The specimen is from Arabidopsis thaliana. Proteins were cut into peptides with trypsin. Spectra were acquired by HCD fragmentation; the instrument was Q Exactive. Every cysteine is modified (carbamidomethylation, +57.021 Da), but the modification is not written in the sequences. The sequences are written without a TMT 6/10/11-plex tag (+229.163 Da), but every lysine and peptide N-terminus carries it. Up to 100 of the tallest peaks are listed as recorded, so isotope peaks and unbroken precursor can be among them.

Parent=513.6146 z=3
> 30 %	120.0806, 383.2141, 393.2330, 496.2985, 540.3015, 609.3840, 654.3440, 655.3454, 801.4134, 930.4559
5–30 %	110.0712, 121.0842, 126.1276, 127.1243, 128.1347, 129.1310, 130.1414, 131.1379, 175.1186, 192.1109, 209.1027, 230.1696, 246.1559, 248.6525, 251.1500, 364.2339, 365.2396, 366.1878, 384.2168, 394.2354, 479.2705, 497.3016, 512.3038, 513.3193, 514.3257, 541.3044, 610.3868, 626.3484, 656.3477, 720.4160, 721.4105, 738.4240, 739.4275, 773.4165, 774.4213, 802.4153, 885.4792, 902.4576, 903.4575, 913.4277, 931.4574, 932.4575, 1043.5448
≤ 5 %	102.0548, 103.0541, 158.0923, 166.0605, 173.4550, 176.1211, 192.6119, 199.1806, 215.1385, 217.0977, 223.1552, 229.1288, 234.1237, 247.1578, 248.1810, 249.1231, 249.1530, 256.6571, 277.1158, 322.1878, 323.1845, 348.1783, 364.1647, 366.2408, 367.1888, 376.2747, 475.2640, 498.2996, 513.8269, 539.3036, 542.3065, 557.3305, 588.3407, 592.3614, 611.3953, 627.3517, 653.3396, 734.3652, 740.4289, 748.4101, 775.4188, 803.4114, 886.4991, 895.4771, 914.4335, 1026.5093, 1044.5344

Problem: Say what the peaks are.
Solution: y(1) +R (175.1186), y(2) +A (246.1559), y(3) +H (383.2141), y(3)²⁺ (192.1109), y(4) +L (496.2985), y(4)²⁺ (248.6525), y(5) +I (609.3840), y(6) +E (738.4240), b(1) +Y (393.2330), b(2) +F (540.3015), b(3) +N (654.3440), b(4) +F (801.4134), b(5) +E (930.4559), b(6) +I (1043.5448), y(1)-NH3 (158.0923), y(2)-NH3 (229.1288), y(3)-NH3 (366.1878), y(4)-NH3 (479.2705), y(5)-NH3 (592.3614), y(6)-H2O (720.4160), b(5)-NH3 (913.4277), b(6)-NH3 (1026.5093), a(1) (365.2396), a(3) (626.3484), a(4) (773.4165), a(5) (902.4576), HA internal (209.1027), LH-CO internal (223.1552), FE-CO internal (249.1231), LH internal (251.1500), FE internal (277.1158), LHA internal (322.1878), ILH internal (364.2339), immonium E (102.0548), immonium H (110.0712), immonium F (120.0806), tag ion (230.1696), reporter (126.1276), reporter (127.1243), reporter (128.1347), reporter (129.1310), reporter (130.1414), reporter (131.1379), immonium F M+1 (121.0842), y(1) M+1 (176.1211), y(3)²⁺ M+1 (192.6119), y(2) M+1 (247.1578), y(4)²⁺ M+1 (249.1530), a(1) M+1 (366.2408), y(3)-NH3 M+1 (367.1888), y(3) M+1 (384.2168), b(1) M+1 (394.2354), y(4) M+1 (497.3016), b(2) M+1 (541.3044), b(2) M+2 (542.3065), y(5) M+1 (610.3868), y(5) M+2 (611.3953), a(3) M+1 (627.3517), b(3) M+1 (655.3454), b(3) M+2 (656.3477), y(6) M+1 (739.4275), y(6) M+2 (740.4289), a(4) M+1 (774.4213), a(4) M+2 (775.4188), b(4) M+1 (802.4153), b(4) M+2 (803.4114), a(5) M+1 (903.4575), b(5)-NH3 M+1 (914.4335), b(5) M+1 (931.4574), b(5) M+2 (932.4575)

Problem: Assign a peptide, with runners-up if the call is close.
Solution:
1) YFNFEILHAR: confident

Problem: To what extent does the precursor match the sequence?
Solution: Calculated m/z 513.6154 implies an error of -1.6 ppm.

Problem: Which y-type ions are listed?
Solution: y1, y2, y3, y4, y5 and y6.

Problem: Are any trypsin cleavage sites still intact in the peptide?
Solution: No site was missed.